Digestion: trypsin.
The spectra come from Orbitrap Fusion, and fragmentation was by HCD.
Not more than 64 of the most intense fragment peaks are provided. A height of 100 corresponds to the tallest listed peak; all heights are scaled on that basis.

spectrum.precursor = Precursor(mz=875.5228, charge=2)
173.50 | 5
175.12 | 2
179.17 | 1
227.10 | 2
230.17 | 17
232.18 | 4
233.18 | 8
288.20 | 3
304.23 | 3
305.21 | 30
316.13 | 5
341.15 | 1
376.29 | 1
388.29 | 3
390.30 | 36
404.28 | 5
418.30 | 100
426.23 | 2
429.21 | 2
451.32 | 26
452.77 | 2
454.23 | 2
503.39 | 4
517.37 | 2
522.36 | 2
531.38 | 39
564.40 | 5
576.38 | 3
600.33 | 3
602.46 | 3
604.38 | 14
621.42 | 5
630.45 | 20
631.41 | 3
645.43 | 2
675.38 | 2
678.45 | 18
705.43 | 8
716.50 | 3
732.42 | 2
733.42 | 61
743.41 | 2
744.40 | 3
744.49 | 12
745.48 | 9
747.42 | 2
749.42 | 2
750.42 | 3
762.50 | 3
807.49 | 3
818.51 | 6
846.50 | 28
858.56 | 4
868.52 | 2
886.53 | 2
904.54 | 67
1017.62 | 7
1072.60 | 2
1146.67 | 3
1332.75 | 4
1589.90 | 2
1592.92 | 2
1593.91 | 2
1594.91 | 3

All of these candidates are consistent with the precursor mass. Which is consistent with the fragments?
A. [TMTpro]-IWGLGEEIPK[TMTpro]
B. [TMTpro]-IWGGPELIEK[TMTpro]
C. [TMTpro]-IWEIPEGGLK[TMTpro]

Option C.

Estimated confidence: 0.99
Assigned peaks:
y1	451.32
y2	564.40
y3	621.42
y4	678.45
y5	807.49
y6	904.54
y6^2	452.77
y7	1017.62
y8	1146.67
y9	1332.75
b1	418.30
b2	604.38
b3	733.42
b4	846.50
b6	1072.60
y6-H2O	886.53
a1	390.30
a2	576.38
a3	705.43
a4	818.51
PE internal	227.10
WE internal	316.13
PEGG internal	341.15
WEI internal	429.21
PEGGL internal	454.23
tag ion	305.21